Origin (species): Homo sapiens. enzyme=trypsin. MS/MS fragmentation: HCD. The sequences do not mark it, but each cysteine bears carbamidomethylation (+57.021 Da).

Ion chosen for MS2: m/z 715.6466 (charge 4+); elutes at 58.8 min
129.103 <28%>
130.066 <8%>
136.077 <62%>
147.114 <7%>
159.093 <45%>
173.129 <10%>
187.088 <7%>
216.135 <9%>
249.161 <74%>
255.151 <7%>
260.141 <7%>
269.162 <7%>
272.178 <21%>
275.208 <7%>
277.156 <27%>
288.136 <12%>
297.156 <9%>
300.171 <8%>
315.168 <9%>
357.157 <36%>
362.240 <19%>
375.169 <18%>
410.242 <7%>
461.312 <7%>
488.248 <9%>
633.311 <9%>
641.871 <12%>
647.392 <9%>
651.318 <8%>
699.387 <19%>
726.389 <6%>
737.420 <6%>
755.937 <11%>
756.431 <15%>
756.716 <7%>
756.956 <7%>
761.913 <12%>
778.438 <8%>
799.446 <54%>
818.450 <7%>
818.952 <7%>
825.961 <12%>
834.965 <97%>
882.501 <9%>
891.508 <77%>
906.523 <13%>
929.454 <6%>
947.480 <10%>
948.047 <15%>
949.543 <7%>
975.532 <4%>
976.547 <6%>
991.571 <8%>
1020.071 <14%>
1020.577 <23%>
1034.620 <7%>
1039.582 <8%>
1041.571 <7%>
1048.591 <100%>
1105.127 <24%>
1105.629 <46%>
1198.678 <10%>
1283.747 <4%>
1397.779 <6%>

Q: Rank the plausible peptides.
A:
1) LYSTWIGGSILASLDTFKKMWVSKK | firm

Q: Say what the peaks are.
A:
- 1048.59: y19^2
- 834.97: y14^2
- 891.51: y15^2
- 249.16: a2
- 136.08: Y immonium
- 799.45: y13^2
- 1105.63: y20^2 13C
- 159.09: W immonium
- 357.16: internal STW-H2O
- 129.10: y1-H2O
- 277.16: b2
- 1105.13: y20^2
- 1020.58: y18^2 13C
- 272.18: internal WI-CO
- 699.39: y11^2
- 362.24: y3
- 375.17: internal STW
- 948.05: y16^2
- 756.43: y12^2 13C
- 1020.07: y18^2
- 906.52: y7
- 641.87: y10^2
- 825.96: y14-H2O^2
- 288.14: internal TW
- 755.94: y12^2
- 947.48: b9-H2O
- 216.14: internal SK
- 633.31: b5-H2O
- 647.39: y5
- 882.50: y15-H2O^2
- 315.17: internal IGGS
- 778.44: y6
- 1039.58: y19-H2O^2
- 991.57: y17^2
- 651.32: b5
- 300.17: internal WI
- 260.14: internal TW-CO
- 1034.62: y8
- 461.31: y4
- 275.21: y2
- 147.11: y1
- 1041.57: b19^2
- 1397.78: y11

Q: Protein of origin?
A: Beta-centractin (ACTR1B, P42025), residues 337 to 361; number of other genes with the same peptide: 1.